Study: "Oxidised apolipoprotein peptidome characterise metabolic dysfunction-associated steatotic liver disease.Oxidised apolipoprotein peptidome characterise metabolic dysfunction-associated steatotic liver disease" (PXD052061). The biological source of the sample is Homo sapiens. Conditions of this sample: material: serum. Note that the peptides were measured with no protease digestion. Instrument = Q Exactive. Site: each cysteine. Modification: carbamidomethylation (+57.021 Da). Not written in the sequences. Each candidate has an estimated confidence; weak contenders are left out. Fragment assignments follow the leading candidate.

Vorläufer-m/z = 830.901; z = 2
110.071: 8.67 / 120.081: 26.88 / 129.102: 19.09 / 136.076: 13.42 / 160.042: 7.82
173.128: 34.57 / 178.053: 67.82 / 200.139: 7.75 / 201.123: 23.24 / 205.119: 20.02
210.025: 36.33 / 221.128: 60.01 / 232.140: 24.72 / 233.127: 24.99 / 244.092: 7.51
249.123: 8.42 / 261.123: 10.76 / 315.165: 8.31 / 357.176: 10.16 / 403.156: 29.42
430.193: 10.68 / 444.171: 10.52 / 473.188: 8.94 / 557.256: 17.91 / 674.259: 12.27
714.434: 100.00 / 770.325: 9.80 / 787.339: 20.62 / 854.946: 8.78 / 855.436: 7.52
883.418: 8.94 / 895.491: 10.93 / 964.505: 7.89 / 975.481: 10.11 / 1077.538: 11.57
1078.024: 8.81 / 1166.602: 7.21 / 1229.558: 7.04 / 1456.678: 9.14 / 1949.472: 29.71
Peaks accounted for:
| m/z | ion |
|---|---|
| 205.119 | y(2) |
| 315.165 | b(3) |
| 430.193 | b(4) |
| 674.259 | b(6) |
| 770.325 | b(7)-NH3 |
| 787.339 | b(7) |
| 883.418 | b(8)-NH3 |
| 1229.558 | b(11) |
| 1456.678 | b(13) |
Suggested sequence: SNLDEDIIAEENIVS
Confidence: 0.90
Formula: C69H113N17O30
Bonds covered: 6 of 14
Protein match: Complement C3 (C3, P01024)
Neutral mass: 1659.787 Da
Order taken from the database: S1-L3, E5-D6, I8-E11, N12-I13, V14-S15